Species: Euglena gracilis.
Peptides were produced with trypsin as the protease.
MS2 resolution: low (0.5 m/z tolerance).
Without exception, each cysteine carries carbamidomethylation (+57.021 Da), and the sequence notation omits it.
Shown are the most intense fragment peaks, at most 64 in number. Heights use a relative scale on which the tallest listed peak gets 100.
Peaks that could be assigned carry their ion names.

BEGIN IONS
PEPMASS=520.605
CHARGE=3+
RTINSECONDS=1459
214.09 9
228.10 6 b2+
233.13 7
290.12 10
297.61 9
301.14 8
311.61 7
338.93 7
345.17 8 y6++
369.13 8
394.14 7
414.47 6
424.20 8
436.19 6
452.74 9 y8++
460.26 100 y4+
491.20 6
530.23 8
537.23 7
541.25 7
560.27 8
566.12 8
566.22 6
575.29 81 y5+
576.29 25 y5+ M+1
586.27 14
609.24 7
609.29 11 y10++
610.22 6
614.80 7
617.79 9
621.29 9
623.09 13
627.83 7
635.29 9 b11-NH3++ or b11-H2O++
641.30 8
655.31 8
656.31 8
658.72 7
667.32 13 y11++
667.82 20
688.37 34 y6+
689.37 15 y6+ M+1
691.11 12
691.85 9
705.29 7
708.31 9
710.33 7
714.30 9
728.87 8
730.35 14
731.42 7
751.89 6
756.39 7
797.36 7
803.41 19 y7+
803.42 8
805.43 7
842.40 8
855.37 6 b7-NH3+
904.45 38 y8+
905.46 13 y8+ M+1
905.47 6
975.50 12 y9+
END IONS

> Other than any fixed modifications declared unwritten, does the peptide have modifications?
Yes, specifically a diglycine remnant of ubiquitin on K4.

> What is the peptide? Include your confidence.
NIDK[+114.0429]ATDLDSVVR, 99%

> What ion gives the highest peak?
m/z 460.26 is identified as y4+, representing the last 4 residues (SVVR), charge 1+.

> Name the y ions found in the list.
y4, y5, y6, y7, y8, y9, y10 and y11.